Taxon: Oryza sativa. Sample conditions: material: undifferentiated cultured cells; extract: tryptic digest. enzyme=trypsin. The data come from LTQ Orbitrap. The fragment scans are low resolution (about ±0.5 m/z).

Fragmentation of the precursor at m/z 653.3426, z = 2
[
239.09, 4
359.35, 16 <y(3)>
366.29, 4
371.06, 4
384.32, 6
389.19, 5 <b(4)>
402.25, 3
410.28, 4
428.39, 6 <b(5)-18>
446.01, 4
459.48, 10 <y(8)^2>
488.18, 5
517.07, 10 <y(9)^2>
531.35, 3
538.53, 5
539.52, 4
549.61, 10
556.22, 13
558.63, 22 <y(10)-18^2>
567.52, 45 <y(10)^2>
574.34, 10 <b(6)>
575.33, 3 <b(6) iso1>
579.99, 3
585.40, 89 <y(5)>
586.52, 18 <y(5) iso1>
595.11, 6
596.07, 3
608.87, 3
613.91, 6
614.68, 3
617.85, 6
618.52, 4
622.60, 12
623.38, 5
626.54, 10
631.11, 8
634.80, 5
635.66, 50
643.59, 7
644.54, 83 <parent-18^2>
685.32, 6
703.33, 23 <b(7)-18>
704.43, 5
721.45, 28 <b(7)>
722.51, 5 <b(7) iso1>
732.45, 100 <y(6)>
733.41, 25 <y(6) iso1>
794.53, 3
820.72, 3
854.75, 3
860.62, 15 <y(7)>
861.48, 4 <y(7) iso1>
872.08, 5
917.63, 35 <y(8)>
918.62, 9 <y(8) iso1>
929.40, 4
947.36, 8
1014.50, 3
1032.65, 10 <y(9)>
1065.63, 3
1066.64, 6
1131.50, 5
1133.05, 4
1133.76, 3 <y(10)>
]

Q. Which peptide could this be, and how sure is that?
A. ATTDGKFPEALR
Est. probability: 99%

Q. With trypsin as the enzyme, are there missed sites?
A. 1 in total, after K6.